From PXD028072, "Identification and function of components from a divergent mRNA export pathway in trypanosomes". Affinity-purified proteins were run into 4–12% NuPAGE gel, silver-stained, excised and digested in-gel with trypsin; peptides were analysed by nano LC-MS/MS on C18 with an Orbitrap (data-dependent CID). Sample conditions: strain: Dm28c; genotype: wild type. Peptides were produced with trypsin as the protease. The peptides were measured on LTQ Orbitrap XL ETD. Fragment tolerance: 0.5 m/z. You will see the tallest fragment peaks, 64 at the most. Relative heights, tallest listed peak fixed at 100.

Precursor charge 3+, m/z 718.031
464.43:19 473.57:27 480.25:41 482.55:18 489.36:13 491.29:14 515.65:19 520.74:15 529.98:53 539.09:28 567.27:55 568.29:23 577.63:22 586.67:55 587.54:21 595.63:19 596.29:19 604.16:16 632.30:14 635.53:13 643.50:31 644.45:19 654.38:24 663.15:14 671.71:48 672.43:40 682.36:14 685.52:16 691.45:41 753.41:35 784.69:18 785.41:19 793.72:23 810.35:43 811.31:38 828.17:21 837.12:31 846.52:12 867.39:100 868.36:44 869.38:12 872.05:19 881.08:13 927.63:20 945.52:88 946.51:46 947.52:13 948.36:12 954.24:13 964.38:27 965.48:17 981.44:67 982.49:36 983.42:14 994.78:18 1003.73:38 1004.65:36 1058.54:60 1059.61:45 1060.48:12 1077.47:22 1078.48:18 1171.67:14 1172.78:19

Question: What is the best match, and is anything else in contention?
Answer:
1. ATITKDDTVLLNGGGESSM(ox)VK	firm

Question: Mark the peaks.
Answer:
y4: 480.25
y10++: 491.29
b10++: 529.98
y5: 567.27
y5 isotope: 568.29
b11++: 586.67
b12++: 643.50
b13++: 671.71
y7: 753.41
b16++: 793.72
y8: 810.35
b17++: 837.12
b8: 846.52
y9: 867.39
y9 isotope: 868.36
b9: 945.52
b9 isotope: 946.51
b19++: 954.24
y10-NH3: 964.38
y10-NH3 isotope: 965.48
y10: 981.44
y10 isotope: 982.49
b20++: 1003.73
b10: 1058.54
b10 isotope: 1059.61
y11-NH3: 1077.47
y11-NH3 isotope: 1078.48
b11: 1171.67